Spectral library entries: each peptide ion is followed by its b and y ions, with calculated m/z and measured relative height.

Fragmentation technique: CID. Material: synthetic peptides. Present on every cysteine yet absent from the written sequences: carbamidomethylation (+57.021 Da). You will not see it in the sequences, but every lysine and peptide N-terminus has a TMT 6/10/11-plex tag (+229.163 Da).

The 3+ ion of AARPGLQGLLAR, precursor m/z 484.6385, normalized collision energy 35
[175.119, 0.14] = y1
[246.156, 0.04] = y2
[264.676, 0.14] = b3++
[301.207, 0.04] = b1
[329.206, 0.01] = y6++
[341.714, 0.06] = b5++
[359.240, 0.04] = y3
[372.244, 0.07] = b2
[398.256, 0.05] = b6++
[462.285, 0.15] = b7++
[472.324, 0.06] = y4
[490.796, 0.07] = b8++
[528.346, 0.04] = b3
[529.346, 0.31] = y5
[540.835, 0.02] = y10++
[547.338, 0.51] = b9++
[576.354, 0.07] = y11++
[603.880, 1.00] = b10++
[625.398, 0.08] = b4
[639.398, 0.94] = b11++
[657.404, 0.18] = y6
[770.488, 0.03] = y7
[827.510, 0.02] = y8
[924.562, 0.11] = y9
[1093.668, 0.01] = b9

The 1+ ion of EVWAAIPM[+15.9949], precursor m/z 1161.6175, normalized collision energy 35
[359.213, 0.02] = b1
[458.281, 0.04] = b2
[644.361, 0.08] = b3
[715.398, 0.19] = b4
[786.435, 0.70] = b5
[899.519, 1.00] = b6
[996.572, 0.02] = b7

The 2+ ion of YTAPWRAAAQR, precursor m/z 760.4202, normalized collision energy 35
[393.234, 0.41] = b1
[445.252, 0.09] = y4
[494.281, 0.36] = b2
[502.779, 0.05] = b6++
[513.783, 0.14] = y9++
[516.289, 0.27] = y5
[564.307, 0.14] = y10++
[565.318, 0.59] = b3
[573.817, 0.05] = b8++
[609.335, 0.18] = b9++
[662.371, 0.09] = b4
[672.390, 0.09] = y6
[673.364, 0.86] = b10++
[848.450, 0.09] = b5
[858.469, 0.05] = y7
[955.522, 0.23] = y8
[1004.552, 0.18] = b6
[1026.559, 0.09] = y9
[1075.589, 0.05] = b7
[1127.607, 0.14] = y10
[1146.626, 0.05] = b8
[1217.663, 0.09] = b9
[1345.721, 1.00] = b10

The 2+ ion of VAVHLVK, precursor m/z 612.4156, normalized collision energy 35
[318.705, 0.02] = b4++
[329.239, 0.35] = b1
[363.247, 0.05] = y4++
[375.247, 0.04] = b5++
[376.276, 0.61] = y1
[400.276, 0.67] = b2
[448.300, 0.04] = y6++
[475.344, 0.69] = y2
[499.344, 0.90] = b3
[588.428, 0.57] = y3
[636.403, 0.42] = b4
[725.487, 1.00] = y4
[749.487, 0.45] = b5
[824.556, 0.34] = y5
[848.556, 0.33] = b6
[895.593, 0.50] = y6